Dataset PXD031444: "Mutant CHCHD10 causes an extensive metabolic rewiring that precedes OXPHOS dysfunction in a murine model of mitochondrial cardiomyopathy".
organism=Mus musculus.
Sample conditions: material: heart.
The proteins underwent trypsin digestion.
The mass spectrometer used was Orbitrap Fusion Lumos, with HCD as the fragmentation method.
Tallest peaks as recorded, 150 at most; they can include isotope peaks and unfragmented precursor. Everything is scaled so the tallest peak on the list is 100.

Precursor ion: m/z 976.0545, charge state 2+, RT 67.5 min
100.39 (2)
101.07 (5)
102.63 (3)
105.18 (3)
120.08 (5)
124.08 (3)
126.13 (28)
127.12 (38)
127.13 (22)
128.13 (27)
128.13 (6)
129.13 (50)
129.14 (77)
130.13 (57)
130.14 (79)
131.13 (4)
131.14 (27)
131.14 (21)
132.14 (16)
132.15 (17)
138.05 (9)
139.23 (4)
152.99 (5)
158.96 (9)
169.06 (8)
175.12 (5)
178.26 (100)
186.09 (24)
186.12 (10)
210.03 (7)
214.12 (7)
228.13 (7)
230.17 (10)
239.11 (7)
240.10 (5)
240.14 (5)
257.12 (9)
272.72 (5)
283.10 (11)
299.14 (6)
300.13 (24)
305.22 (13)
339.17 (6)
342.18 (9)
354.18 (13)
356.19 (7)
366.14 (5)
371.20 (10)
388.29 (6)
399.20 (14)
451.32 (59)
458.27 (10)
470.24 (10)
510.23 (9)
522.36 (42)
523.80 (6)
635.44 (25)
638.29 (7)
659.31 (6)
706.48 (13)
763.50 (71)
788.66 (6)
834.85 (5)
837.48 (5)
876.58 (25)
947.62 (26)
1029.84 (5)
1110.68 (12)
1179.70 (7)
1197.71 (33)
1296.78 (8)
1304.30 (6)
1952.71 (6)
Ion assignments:
m/z 101.07: immonium Q
m/z 126.13: tag reporter
m/z 127.12: tag reporter
m/z 127.13: tag reporter
m/z 128.13: tag reporter
m/z 128.13: tag reporter
m/z 129.13: tag reporter
m/z 129.14: tag reporter
m/z 130.13: tag reporter
m/z 130.14: tag reporter
m/z 131.13: tag reporter
m/z 131.14: tag reporter
m/z 131.14: tag reporter
m/z 132.14: tag reporter
m/z 132.15: tag reporter
m/z 169.06: b2-17
m/z 186.09: b2
m/z 186.12: int. NV-28
m/z 214.12: int. NV
m/z 228.13: int. VQ
m/z 257.12: int. QQ
m/z 283.10: b3-17
m/z 300.13: b3
m/z 305.22: whole tag
m/z 342.18: int. QNV
m/z 356.19: int. VQQ
m/z 371.20: a4
m/z 399.20: b4
m/z 451.32: y1
m/z 470.24: int. QNVQ
m/z 510.23: b5-17
m/z 522.36: y2
m/z 635.44: y3
m/z 638.29: b6-17
m/z 706.48: y4
m/z 763.50: y5
m/z 876.58: y6
m/z 947.62: y7
m/z 1110.68: y8
m/z 1179.70: y9-18
m/z 1197.71: y9
m/z 1296.78: y10
Ranked matches:
#1 GQNVQQVSYAIGALAK(tmtpro), probability 99%
Monoisotopic mass: 1950.0859 Da | Precursor mass error: +4.4 ppm | Explained intensity: 78% | Stretches of unproven order: G1-Q2